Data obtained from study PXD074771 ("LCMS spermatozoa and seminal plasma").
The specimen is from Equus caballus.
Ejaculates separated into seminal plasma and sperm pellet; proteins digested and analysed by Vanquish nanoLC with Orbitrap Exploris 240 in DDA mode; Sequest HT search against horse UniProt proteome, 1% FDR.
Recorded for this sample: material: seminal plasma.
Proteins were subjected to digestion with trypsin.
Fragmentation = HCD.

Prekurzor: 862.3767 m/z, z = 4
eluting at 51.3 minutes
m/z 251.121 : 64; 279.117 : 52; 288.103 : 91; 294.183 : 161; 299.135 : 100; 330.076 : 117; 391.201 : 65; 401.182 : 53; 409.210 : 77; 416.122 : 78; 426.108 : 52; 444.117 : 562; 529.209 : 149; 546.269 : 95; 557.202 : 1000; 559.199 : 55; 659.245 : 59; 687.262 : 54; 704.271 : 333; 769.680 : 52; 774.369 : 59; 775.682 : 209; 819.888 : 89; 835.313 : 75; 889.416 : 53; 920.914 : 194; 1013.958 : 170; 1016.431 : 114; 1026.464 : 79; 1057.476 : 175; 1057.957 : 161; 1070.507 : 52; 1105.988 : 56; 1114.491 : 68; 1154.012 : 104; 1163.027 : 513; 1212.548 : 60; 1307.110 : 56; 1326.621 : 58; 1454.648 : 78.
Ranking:
#1 C[Pyro-carbamidomethyl]GENLFMSSIPNSWSDAIQNWHDEVHDFK [more likely than not, 70%]
#2 another sequence or form [less likely, 30%]
Measured neutral mass: 3445.478 Da
Peak identities: 294.183 y_2+ | 409.210 y_3+ | 546.269 y_4+ | 774.369 y_6+ | 889.416 y_7+ | 1026.464 y_8+ | 1212.548 y_9+ | 1454.648 y_11+ | 819.888 y_13++ | 920.914 y_15++ | 1013.958 y_16++ | 1057.476 y_17++ | 1114.491 y_18++ | 1163.027 y_19++ | 775.682 y_19+++ | 330.076 b_3+ | 444.117 b_4+ | 557.202 b_5+ | 704.271 b_6+ | 835.313 b_7+ | 391.201 y_3-H2O+ | 1105.988 y_18-NH3++ | 1154.012 y_19-H2O++ | 426.108 b_4-H2O+ | 416.122 a_4+ | 529.209 a_5+ | 251.121 internal FM-CO | 279.117 internal FM | 299.135 internal PNS